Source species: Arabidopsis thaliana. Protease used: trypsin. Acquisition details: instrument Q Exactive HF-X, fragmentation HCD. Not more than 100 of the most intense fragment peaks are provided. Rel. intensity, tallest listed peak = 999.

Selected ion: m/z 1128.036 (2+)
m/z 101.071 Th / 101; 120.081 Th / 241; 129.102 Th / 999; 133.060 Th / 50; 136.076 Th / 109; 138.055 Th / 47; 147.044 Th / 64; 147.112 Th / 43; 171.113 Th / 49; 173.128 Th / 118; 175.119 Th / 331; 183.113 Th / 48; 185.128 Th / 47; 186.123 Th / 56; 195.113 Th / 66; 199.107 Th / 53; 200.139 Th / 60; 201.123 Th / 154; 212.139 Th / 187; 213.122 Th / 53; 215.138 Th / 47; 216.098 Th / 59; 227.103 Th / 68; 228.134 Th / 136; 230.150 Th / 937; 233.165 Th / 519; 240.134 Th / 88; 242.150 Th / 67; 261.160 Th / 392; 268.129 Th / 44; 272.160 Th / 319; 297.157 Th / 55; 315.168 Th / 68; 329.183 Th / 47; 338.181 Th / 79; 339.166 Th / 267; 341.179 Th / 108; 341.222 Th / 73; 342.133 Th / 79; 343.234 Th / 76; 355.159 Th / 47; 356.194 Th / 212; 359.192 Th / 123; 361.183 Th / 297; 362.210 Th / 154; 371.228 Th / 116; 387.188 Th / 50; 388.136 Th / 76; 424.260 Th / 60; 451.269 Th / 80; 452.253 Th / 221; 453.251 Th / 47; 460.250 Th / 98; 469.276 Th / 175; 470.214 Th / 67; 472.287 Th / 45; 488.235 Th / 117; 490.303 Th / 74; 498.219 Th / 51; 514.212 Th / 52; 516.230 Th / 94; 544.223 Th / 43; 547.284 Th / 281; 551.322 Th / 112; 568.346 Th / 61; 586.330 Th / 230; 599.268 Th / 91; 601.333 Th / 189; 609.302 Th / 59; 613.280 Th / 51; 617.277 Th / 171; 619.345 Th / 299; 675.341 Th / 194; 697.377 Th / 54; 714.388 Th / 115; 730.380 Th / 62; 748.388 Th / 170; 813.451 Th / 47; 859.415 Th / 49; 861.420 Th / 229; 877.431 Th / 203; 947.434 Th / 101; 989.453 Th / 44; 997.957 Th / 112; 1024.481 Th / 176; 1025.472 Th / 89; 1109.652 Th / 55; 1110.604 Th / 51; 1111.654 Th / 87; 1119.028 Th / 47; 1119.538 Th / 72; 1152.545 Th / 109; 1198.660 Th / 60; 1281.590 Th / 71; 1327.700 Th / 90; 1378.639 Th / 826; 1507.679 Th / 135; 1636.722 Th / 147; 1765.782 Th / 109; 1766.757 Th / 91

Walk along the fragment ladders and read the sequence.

Precursor: m/z 1128.036; charge: 2+; neutral mass: 2254.057 Da.

y series, read from the C-terminus, starting from water plus a proton (19.018):
y1 175.119: +156.101 = R
y? 361.183: +186.064 = a gap consistent with W, or A + D, or E + G
y? 460.250: +99.067 = V
y? 547.284: +87.034 = S
y? 675.341: +128.057 = Q
y? 861.420: +186.079 = W
y? 1024.481: +163.061 = Y
y? 1152.545: +128.064 = Q
y? 1281.590: +129.045 = E
y? 1378.639: +97.049 = P
y? 1507.679: +129.040 = E
y? 1636.722: +129.043 = E
End of the y ladder to MH+: 618.34 = a gap (residues unknown)

Reading the b ions from the N-terminus, with a proton (1.007) as the start:
b2 261.160: +260.153 = a gap consistent with F + L/I
b3 362.210: +101.050 = T
b4 490.303: +128.093 = K
b5 619.345: +129.042 = E
b6 748.388: +129.043 = E
b7 877.431: +129.043 = E

Putting the steps together: [260.153]TKEEEPEQYWQSV[186.064]R. This is not a full sequence.

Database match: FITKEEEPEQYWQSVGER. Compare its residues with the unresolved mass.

Gap 260.153 -> FI (260.152)
Gap 186.064 -> GE (186.064)
Its calculated mass is 2254.054 Da, and the precursor gives 2254.057.

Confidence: 0.99
Fragment assignments:
imm. Q	101.071
imm. F	120.081
imm. Y	136.076
y1	175.119
internal-EP-CO	199.107
internal-TK-H2O	212.139
internal-IT	215.138
internal-QS	216.098
internal-EP	227.103
internal-TK	230.150
a2	233.165
b2	261.160
internal-QSV-H2O	297.157
internal-QSV	315.168
internal-ITK	343.234
internal-PEQ	355.159
internal-TKE	359.192
y3	361.183
b3	362.210
internal-KEE	387.188
internal-EEE	388.136
y4	460.250
b4-H2O	472.287
internal-TKEE	488.235
b4	490.303
internal-KEEE	516.230
y5	547.284
b5-H2O	601.333
b5	619.345
y6	675.341
b6-H2O	730.380
b6	748.388
b7-H2O	859.415
y7	861.420
b7	877.431
y15^2	947.434
y16-NH3^2	989.453
y16^2	997.957
y8	1024.481
prec-H2O^2	1119.028
prec-H2O^2 isotope	1119.538
y9	1152.545
y10	1281.590
y11	1378.639
y12	1507.679
y13	1636.722